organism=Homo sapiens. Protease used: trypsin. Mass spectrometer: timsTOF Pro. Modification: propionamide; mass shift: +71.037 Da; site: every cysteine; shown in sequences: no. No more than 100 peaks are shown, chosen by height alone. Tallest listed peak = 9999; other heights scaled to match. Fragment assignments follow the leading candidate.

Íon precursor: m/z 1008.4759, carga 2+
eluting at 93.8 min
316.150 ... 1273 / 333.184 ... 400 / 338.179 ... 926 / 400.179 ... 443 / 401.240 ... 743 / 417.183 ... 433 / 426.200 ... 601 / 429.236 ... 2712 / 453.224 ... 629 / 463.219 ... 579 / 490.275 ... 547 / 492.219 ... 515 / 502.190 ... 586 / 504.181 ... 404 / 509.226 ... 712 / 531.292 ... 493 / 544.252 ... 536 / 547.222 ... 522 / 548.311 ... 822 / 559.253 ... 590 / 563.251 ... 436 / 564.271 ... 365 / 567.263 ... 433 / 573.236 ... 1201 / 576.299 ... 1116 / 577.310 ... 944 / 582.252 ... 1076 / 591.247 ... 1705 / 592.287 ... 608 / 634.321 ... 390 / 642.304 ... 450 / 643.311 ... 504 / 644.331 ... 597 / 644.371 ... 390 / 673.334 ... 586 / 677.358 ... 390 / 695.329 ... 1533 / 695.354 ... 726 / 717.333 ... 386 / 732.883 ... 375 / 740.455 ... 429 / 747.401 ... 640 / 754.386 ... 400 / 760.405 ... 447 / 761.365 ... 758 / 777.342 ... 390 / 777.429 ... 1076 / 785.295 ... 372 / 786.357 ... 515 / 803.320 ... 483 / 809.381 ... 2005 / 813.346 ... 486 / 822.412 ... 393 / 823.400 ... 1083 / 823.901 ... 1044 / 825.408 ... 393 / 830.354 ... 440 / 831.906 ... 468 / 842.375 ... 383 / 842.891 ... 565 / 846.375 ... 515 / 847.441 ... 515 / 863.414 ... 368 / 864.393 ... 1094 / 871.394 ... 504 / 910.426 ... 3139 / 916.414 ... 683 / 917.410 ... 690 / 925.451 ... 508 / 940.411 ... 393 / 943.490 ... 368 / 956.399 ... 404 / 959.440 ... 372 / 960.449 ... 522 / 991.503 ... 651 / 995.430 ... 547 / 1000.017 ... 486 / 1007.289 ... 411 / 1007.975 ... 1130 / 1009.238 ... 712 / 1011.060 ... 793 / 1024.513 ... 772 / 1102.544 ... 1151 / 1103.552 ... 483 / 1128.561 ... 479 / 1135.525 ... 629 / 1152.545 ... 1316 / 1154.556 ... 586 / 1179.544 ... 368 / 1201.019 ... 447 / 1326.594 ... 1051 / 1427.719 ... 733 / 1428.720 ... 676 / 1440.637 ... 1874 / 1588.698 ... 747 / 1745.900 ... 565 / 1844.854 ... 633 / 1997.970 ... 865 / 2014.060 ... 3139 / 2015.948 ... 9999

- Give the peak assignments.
  - b3, 316.150
- y2, 338.179
- a4, 401.240
- b4, 429.236
- b5, 576.299
- y4, 582.252
- y5, 695.329
- y6, 809.381
- y13-NH3 2+, 842.375
- b7-H2O, 846.375
- b7, 864.393
- y7, 910.426
- y9-NH3, 1135.525
- y9, 1152.545
- y10, 1326.594
- y11, 1440.637

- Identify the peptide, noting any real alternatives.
  * SLDLFNCEITNLEDYR (0.99)

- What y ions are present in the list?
  y2, y4, y5, y6, y7, y9, y10 and y11.

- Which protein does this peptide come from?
  Acidic leucine-rich nuclear phosphoprotein 32 family member E (ANP32E, Q9BTT0), residues 117 to 132.

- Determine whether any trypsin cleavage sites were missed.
  Count: 0.